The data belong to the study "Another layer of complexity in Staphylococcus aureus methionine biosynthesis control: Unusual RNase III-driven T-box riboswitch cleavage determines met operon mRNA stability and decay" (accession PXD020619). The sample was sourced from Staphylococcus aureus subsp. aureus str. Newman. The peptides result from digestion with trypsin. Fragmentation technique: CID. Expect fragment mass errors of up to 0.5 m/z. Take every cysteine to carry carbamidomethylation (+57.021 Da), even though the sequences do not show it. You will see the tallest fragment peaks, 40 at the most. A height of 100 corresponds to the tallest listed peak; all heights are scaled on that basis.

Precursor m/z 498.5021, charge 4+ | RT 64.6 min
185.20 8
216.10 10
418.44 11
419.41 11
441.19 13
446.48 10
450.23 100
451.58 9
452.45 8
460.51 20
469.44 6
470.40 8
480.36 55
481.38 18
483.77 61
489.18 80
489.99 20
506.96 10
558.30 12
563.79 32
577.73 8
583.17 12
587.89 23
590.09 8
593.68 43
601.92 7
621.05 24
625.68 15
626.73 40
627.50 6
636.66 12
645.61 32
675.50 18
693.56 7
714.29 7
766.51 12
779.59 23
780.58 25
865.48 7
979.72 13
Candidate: IVDHVSDVNLPYTEHSR[+10.0083] (prob. 99%)
Chemical formula: C80[13C]6H133N21[15N]4O29
Share of listed intensity explained: 32%
Taxon: Staphylococcus aureus
Explained peaks:
- y7++, 450.23
- y8++, 506.96
- y9++, 563.79
- y12++, 714.29
- y15+++, 593.68
- y16+++, 626.73
- b7, 766.51
- b8, 865.48
- b9, 979.72
- y1 or a2, 185.20